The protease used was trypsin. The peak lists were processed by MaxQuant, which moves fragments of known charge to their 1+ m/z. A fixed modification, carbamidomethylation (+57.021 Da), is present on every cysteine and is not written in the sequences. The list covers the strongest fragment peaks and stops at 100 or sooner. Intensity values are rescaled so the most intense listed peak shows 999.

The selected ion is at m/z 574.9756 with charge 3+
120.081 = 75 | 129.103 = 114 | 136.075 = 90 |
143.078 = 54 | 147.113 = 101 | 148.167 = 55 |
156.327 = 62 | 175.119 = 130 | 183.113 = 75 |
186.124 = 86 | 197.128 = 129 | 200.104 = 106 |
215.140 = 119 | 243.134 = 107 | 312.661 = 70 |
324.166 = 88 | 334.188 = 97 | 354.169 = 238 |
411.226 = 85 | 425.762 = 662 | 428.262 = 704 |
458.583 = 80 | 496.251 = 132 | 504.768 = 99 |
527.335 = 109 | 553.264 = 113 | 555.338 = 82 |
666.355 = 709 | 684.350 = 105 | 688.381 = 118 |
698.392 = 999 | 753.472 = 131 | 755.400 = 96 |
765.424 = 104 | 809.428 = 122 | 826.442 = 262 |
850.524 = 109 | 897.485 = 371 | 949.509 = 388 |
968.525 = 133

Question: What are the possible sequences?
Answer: {"ELEAQLAAAQGNVGPVR": "high"}

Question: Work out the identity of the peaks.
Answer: y1 175.119, y3++ 186.124, internal PV 197.128, internal AQ 200.104, a2 215.140, b2 243.134, b3-H2O 354.169, y4 428.262, y5 527.335, b5-H2O 553.264, b6-H2O 666.355, b6 684.350, y7 698.392, b7 755.400, y8-NH3 809.428, b8 826.442, b9 897.485, y10 968.525

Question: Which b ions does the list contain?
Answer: b2, b6, b7, b8 and b9.

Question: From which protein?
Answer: Ubiquitin-like modifier-activating enzyme 5 (LOC113501232, A0A7E5WBS1, Trichoplusia ni), residues 13 to 29.

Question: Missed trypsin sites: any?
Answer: No missed sites.

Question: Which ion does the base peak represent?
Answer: m/z 698.392 = y7; the last 7 residues (GNVGPVR), charge 1+.